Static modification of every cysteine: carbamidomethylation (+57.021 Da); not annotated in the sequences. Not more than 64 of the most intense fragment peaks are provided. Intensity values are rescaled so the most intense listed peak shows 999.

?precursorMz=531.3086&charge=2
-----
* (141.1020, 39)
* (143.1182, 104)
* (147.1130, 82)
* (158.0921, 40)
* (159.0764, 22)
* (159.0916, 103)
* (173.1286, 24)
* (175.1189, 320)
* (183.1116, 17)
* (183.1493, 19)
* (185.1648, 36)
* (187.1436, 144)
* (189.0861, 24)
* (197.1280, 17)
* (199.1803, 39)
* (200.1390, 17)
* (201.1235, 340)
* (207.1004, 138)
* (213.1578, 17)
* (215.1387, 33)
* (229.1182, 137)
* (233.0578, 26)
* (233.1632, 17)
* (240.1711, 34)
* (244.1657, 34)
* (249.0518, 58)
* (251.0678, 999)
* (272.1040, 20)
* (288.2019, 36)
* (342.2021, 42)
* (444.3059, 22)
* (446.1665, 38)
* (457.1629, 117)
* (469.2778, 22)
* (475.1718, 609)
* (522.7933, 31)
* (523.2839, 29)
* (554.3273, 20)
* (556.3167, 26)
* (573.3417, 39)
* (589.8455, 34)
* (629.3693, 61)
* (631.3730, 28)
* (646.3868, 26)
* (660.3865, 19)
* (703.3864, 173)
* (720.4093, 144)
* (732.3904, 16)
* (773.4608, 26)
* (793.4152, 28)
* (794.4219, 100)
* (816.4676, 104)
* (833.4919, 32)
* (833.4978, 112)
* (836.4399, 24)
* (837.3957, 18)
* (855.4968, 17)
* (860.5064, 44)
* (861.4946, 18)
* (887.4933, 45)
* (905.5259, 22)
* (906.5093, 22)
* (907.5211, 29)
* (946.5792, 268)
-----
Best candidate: DIIFELRR (prob. 99%)
PTMs: none; Formula: C48H80N14O13; Calculated mass: 1060.6029 Da; Error: -0.3 ppm; Matched intensity: 35%; Measured neutral mass: 1060.603 Da; Residues whose order the peaks leave open: L6-R7
Annotated peaks:
a2: 201.1235
y1: 175.1189
y7: 946.5792
y5-NH3: 703.3864
y5: 720.4093
b2: 229.1182
y6: 833.4978
y6-NH3: 816.4676
b7: 887.4933
b3: 342.2021
y1-NH3: 158.0921
y4: 573.3417
parent-NH3²⁺: 522.7933
y4-NH3: 556.3167
y3: 444.3059

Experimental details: Species sampled: Homo sapiens. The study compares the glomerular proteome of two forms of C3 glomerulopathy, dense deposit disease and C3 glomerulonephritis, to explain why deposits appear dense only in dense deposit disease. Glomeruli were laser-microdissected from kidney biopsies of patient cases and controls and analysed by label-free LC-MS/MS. Sample details: material: laser-microdissected glomeruli (FFPE kidney biopsy); clinical group: C3 glomerulonephritis. The sample was digested using trypsin.